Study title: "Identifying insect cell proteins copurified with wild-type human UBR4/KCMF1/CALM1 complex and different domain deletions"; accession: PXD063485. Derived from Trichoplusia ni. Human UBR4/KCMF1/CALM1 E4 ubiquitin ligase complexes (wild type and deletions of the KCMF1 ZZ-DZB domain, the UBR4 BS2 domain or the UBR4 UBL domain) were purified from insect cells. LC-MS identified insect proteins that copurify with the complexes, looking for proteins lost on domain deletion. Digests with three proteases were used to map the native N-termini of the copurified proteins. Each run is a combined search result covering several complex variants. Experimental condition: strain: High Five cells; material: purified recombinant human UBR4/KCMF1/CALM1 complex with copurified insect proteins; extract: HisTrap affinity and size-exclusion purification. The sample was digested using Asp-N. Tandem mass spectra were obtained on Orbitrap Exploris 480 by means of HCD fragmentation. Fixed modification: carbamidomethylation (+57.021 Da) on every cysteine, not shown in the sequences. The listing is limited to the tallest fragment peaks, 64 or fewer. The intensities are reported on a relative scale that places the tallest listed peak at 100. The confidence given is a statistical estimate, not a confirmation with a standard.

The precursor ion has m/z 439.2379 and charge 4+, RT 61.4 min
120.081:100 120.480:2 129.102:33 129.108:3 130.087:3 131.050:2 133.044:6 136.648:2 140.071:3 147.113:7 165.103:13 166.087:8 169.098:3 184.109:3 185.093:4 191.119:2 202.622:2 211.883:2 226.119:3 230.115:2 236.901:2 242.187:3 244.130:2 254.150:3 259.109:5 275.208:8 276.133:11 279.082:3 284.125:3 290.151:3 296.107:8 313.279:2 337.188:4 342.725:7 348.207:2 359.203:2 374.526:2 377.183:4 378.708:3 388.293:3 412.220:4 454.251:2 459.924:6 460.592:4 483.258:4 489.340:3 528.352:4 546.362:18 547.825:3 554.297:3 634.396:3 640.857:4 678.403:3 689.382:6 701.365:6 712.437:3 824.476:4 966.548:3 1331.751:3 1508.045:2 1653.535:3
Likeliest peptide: FQTPADKAAFMGTLKK
ID confidence: very strong
Formula: C80H128N20O22S; Theoretical neutral mass: 1752.9233 Da; Matched intensity: 67%; Backbone bonds with an ion: 11 of 15; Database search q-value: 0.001; Taxon: Trichoplusia ni
What each peak is: 120.081 is imm. F; 129.102 is y_1-H2O; 130.087 is y_1-NH3; 147.113 is y_1; 169.098 is internal-PA; 230.115 is internal-QT; 242.187 is internal-LK; 244.130 is internal-DK; 259.109 is b_2-NH3; 275.208 is y_2; 276.133 is b_2; 284.125 is internal-PAD; 290.151 is internal-AAF; 377.183 is b_3; 388.293 is y_3; 412.220 is internal-PADK; 459.924 is y_13 3+; 483.258 is internal-PADKA; 489.340 is y_4; 528.352 is y_5-H2O; 546.362 is y_5; 547.825 is y_10 2+; 554.297 is internal-PADKAA; 640.857 is y_12 2+; 689.382 is y_13 2+; 824.476 is y_7; 966.548 is y_9